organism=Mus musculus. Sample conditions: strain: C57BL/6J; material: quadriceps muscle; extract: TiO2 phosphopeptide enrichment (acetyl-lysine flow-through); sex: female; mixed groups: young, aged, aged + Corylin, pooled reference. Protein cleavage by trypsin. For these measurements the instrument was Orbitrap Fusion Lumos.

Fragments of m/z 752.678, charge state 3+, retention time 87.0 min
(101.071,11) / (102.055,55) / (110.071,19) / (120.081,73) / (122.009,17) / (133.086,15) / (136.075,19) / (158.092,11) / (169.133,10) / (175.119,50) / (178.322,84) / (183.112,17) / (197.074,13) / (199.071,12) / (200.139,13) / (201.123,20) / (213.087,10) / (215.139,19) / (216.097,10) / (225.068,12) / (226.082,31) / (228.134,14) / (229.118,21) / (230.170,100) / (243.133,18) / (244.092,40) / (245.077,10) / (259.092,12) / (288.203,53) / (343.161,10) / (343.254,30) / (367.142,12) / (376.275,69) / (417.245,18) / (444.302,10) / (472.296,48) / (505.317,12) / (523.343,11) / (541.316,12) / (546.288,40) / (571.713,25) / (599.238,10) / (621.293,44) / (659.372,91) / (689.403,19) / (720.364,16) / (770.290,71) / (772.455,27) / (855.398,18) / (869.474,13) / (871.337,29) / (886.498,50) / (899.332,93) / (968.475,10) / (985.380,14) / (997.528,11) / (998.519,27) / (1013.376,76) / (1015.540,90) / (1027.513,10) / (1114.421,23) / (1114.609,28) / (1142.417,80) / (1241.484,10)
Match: [+229.1629]-LEC[+45.9877]C[+45.9877]ENEVENIIEEIR 0.99
Mods: a TMT 6/10/11-plex tag on the N-terminus, methylthio (MMTS) blocking on C3 and methylthio (MMTS) blocking on C4 | Elemental formula: C89[13C]4H155N22[15N]O33S4 | Monoisotopic mass: 2255.0145 Da | Matched intensity: 72% | Bonds covered: 15 of 15 | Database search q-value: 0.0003 | Taxon: Mus musculus | Order not shown by the fragments: none
Identified fragments: 175.12 y(1) +R; 288.20 y(2) +I; 417.25 y(3) +E; 546.29 y(4) +E; 659.37 y(5) +I; 772.46 y(6) +I; 886.50 y(7) +N; 1015.54 y(8) +E; 1114.61 y(9) +V; 343.25 b(1) +[+229.1629]-L; 472.30 b(2) +E; 621.29 b(3) +C[+45.9877]; 770.29 b(4) +C[+45.9877]; 899.33 b(5) +E; 1013.38 b(6) +N; 1142.42 b(7) +E; 1241.48 b(8) +V; 158.09 y(1)-17; 869.47 y(7)-17; 997.53 y(8)-18; 998.52 y(8)-17; 444.30 a(2); 871.34 a(5); 985.38 a(6); 1114.42 a(7); 200.14 int. NI-28; 201.12 int. EV-28; 215.14 int. IE-28; 216.10 int. EN-28; 226.08 int. EN-18; 228.13 int. NI; 229.12 int. EV; 243.13 int. IE; 244.09 int. EN; 259.09 int. EE; 343.16 int. NEV; 102.06 imm E; 230.17 whole tag